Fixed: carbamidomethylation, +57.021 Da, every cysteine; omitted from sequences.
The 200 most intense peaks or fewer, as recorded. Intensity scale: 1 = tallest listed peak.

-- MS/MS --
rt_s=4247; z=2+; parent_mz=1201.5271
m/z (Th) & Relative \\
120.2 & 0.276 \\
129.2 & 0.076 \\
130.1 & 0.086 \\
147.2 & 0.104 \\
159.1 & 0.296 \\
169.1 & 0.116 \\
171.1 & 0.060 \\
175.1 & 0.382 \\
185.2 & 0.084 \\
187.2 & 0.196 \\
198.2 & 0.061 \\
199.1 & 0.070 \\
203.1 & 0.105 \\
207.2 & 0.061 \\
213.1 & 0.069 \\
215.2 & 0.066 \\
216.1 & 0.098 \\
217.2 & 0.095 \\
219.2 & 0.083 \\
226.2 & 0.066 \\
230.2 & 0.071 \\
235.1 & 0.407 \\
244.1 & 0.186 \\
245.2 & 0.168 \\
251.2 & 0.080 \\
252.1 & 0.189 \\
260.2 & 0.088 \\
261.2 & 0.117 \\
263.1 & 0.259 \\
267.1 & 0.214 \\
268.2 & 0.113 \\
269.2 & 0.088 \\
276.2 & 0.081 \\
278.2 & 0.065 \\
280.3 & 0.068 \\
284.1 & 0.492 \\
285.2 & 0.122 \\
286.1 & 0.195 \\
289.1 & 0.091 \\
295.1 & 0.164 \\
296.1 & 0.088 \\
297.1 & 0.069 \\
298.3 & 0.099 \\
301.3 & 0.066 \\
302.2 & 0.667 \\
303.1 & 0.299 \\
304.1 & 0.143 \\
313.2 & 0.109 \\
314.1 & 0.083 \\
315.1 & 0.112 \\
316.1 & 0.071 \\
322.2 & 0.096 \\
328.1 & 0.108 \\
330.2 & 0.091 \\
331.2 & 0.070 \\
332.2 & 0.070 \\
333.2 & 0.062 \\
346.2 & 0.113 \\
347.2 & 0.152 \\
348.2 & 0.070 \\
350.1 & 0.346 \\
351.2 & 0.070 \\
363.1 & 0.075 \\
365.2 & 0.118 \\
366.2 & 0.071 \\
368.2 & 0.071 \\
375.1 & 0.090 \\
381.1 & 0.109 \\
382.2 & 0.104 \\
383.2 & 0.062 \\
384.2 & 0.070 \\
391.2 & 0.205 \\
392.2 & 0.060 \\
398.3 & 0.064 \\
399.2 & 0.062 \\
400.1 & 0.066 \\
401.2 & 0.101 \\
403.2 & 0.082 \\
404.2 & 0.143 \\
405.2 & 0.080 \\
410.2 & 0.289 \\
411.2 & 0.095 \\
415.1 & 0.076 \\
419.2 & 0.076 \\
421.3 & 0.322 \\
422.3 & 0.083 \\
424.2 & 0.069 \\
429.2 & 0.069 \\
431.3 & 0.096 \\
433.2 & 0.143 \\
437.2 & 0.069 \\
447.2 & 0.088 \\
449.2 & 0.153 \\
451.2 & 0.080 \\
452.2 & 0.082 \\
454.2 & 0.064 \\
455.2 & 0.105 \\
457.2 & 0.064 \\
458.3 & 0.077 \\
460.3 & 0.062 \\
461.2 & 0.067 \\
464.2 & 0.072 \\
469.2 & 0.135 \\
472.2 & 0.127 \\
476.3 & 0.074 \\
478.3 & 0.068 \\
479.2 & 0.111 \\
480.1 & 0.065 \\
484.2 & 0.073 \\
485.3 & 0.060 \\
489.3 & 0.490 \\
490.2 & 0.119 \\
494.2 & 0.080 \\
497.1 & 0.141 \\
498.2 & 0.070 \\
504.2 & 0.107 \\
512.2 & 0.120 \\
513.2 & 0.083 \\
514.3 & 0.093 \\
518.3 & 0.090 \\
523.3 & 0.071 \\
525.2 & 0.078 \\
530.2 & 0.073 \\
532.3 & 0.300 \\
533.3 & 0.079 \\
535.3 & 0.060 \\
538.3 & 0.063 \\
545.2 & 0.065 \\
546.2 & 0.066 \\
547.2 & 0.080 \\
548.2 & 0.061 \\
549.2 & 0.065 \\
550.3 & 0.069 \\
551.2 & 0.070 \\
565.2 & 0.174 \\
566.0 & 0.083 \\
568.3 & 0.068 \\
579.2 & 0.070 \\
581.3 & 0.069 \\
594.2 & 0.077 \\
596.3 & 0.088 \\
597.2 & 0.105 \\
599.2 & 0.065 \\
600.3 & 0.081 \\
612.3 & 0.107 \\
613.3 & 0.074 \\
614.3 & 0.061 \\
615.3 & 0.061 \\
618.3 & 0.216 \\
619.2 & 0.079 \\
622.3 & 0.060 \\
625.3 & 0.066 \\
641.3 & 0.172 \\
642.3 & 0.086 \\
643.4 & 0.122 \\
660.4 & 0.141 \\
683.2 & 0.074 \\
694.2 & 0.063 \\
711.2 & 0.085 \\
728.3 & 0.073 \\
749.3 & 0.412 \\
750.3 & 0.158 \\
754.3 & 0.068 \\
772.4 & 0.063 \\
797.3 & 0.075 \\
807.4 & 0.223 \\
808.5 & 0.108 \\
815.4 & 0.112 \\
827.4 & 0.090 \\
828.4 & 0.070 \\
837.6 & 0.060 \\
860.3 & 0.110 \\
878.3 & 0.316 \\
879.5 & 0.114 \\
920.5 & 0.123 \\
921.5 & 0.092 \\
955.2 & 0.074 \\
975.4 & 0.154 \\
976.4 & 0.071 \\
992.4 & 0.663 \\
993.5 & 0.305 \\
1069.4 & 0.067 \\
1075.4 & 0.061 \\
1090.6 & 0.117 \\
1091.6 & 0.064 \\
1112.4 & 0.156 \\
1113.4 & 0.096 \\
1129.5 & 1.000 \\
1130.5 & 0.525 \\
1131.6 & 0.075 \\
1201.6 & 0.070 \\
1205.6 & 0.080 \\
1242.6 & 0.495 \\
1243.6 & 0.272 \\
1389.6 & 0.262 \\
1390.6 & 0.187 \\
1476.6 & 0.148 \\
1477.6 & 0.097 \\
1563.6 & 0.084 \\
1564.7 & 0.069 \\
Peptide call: VSDFFDQSSFLHNEMEWQR
P(correct): 99%
Next best: none
Modifications: none
Elemental formula: C107H148N28O34S
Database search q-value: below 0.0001
Source protein: Inositol 1,4,5-trisphosphate-gated calcium channel ITPR3 (ITPR3, Q14573)
Protein positions: 2168-2186
Measured neutral mass: 2401.040 Da
Annotation:
Imm-F	120.2
b2-H2O	169.1
y1	175.1
b2	187.2
b3-H2O	284.1
y2-NH3	286.1
b3	302.2
y2	303.1
a4	421.3
b4-H2O	431.3
b4	449.2
y3	489.3
y3 13C	490.2
a5	568.3
b5	596.3
y4	618.3
y4 13C	619.2
a6	683.2
b6	711.2
y5	749.3
y5 13C	750.3
y6-H2O	860.3
y6	878.3
y6 13C	879.5
y7-NH3	975.4
y7-NH3 13C	976.4
y7	992.4
y7 13C	993.5
y8-NH3	1112.4
y8-NH3 13C	1113.4
y8	1129.5
y8 13C	1130.5
y9	1242.6
y9 13C	1243.6
y10	1389.6
y10 13C	1390.6
y11	1476.6
y11 13C	1477.6
y12	1563.6
y12 13C	1564.7

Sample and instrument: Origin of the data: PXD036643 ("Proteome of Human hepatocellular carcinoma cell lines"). The sample is from Homo sapiens. Experimental condition: run type: fraction series; strain: HCCLM3; material: cultured cells; health: hepatocellular carcinoma; medium: DMEM with 10% fetal bovine serum; extract: whole-cell lysate tryptic peptides, high-pH reversed-phase fractionated; fraction: 5. The proteins underwent trypsin digestion. Tandem mass spectra were obtained on Q Exactive HF by means of HCD fragmentation. Fragments were measured at unit resolution, so match them within 0.5 m/z.